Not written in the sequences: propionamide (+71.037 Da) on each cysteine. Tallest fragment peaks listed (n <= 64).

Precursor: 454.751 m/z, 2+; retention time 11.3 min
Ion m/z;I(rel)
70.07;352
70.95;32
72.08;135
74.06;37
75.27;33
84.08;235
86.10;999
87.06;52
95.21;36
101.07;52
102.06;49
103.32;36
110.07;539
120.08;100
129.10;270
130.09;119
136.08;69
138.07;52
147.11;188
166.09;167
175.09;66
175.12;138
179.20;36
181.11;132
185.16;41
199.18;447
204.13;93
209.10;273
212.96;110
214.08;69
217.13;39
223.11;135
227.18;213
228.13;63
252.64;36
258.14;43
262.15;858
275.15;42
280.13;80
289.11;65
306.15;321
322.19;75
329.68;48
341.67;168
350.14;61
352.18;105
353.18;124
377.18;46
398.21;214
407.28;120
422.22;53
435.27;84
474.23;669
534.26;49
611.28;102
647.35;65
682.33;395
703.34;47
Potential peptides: {"ILAHPDSR": "99%"}
Theoretical neutral mass: 907.4876 Da; Matched intensity: 68%; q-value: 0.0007; Residues the ladder does not order: none
Fragment assignments:
- 175.12: y1
- 262.15: y2
- 377.18: y3
- 474.23: y4
- 611.28: y5
- 306.15: y5²⁺
- 682.33: y6
- 341.67: y6²⁺
- 398.21: y7²⁺
- 227.18: b2
- 435.27: b4
- 647.35: b6
- 199.18: a2
- 407.28: a4
- 181.11: int(AH-CO)
- 209.10: int(AH)
- 322.19: int(LAH)
- 350.14: int(HPD)
- 70.07: imm. P
- 86.10: imm. L/I
- 110.07: imm. H

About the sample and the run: In terms of species, the sample is from Bos taurus. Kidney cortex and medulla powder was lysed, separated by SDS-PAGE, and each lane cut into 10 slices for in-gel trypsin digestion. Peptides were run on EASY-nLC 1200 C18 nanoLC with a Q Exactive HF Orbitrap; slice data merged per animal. Experimental condition: strain: German Holstein; material: kidney cortex and medulla; medium: total mixed ration, 15% crude protein. The digesting enzyme was trypsin. Source instrument: Q Exactive HF.